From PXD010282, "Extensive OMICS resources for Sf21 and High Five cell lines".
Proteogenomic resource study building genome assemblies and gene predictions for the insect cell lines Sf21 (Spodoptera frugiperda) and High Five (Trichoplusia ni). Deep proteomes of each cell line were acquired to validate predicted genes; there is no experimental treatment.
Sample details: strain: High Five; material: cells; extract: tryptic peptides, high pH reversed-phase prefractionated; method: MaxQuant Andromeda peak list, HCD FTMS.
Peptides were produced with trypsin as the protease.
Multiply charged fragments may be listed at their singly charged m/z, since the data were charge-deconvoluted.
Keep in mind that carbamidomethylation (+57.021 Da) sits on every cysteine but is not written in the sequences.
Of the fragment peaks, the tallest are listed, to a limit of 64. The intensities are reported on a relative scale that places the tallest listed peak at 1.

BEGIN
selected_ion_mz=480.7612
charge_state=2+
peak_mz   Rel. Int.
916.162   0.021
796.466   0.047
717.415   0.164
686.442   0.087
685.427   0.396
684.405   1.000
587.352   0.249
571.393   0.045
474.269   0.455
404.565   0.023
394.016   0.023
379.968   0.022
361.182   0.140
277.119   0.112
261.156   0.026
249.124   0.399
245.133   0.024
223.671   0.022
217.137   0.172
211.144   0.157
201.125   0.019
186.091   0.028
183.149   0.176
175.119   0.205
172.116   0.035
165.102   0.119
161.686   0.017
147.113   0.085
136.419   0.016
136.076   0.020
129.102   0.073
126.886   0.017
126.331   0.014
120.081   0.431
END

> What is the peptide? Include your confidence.
FEPLIADR - 0.98

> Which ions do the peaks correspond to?
mz,ion
684.405,y6
474.269,y4
120.081,imm F
249.124,a2
587.352,y5
175.119,y1
183.149,internal-PL-28
211.144,internal-PL
361.182,y3
277.119,b2

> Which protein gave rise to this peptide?
NADH dehydrogenase [ubiquinone] 1 alpha subcomplex subunit 7 (LOC113502797, A0A7E5WHX8, Trichoplusia ni), residues 33 to 40.

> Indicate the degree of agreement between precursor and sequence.
Calculation gives m/z 480.7611, hence an error of +0.2 ppm.